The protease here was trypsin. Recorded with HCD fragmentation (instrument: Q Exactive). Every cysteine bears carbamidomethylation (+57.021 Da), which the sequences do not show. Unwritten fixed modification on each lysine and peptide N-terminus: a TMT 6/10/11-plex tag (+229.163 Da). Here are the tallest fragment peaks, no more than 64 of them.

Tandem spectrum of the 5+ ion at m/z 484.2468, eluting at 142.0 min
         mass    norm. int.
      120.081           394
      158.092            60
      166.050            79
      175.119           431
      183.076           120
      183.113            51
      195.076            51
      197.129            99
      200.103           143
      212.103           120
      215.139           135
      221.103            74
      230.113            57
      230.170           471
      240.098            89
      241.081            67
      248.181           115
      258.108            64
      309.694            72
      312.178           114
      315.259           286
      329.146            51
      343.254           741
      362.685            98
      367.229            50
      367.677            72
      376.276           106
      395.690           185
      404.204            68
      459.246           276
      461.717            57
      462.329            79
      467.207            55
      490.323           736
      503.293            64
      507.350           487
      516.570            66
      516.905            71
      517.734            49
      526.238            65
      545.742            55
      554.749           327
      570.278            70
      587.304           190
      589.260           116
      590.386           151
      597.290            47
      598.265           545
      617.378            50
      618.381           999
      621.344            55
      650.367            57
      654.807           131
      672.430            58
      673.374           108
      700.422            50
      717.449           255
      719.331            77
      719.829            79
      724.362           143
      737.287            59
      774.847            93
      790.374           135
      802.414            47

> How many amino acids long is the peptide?
Residue count: 18.

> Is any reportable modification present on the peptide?
Yes, this peptide carries oxidation on M13.

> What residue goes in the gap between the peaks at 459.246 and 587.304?
A gap of 128.058 fits glutamine (Q), residue mass 128.059.

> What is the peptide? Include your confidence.
IFQVAQELSGEDM(+15.99)HQFHR (0.90)

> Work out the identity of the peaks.
120.081: imm. F; 158.092: y1-NH3; 175.119: y1; 200.103: internal AQ; 230.113: internal QE-CO; 230.170: tag ion; 240.098: internal QE-H2O; 258.108: internal QE; 312.178: y2; 315.259: a1; 329.146: internal AQE; 343.254: b1; 362.685: y5++; 459.246: y3; 462.329: a2; 490.323: b2; 570.278: y4-NH3; 587.304: y4; 590.386: a3; 618.381: b3; 700.422: b4-NH3; 717.449: b4; 724.362: y5

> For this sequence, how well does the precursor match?
The m/z should be 484.2432 in theory, so the error is +7.4 ppm.

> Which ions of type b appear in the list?
b1, b2, b3 and b4.

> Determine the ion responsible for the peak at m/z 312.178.
The ion at m/z 312.178 is y2, corresponding to the last 2 residues (HR), charge 1+.